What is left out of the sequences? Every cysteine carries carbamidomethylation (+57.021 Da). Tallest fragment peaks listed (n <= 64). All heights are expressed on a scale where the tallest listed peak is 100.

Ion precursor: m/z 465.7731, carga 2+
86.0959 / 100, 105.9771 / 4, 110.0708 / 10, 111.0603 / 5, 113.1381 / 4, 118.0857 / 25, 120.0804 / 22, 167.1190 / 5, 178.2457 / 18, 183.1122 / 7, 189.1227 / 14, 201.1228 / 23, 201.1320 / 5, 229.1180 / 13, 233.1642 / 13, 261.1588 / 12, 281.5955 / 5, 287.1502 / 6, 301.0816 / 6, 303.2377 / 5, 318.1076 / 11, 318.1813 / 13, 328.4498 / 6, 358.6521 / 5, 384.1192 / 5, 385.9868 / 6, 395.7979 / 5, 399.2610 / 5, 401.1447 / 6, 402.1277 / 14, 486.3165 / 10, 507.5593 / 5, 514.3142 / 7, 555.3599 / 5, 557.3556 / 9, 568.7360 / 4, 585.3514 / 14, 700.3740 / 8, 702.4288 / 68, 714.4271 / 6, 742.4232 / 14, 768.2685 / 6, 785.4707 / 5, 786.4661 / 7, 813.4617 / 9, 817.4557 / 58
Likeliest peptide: IDFRPLAV
Est. probability: 99%
Mass error: -1.9 ppm
Bond coverage: 6 of 7
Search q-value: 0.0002
Precursor neutral mass: 929.532 Da
Specificity: one end was not made by the enzyme
Explained peaks:
86.0959	imm(L/I)
702.4288	y6
817.4557	y7
118.0857	y1
201.1228	a2
120.0804	imm(F)
189.1227	y2
742.4232	b6
229.1180	b2
813.4617	b7
514.3142	internal FRPL
714.4271	a6
399.2610	y4
785.4707	a7
555.3599	y5

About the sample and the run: In terms of species, the sample is from Prevotella intermedia ATCC 25611 = DSM 20706. The study characterises C-terminal glycosylation and signal cleavage of type IX secretion system cargo proteins in Prevotella intermedia, which carry short or long C-terminal signal domains. Membrane and outer membrane vesicle fractions were partially deglycosylated, separated by SDS-PAGE into gel segments and analysed by LC-MS/MS; culture fluid proteins below 10 kDa were analysed to locate cleavage sites. Conditions of this sample: strain: ATCC 25611; medium: brain-heart infusion and tryptic soy broth with hemin, vitamin K and cysteine; time: 24 h growth. Digest: trypsin. Spectra were recorded on Orbitrap Fusion Lumos using HCD fragmentation.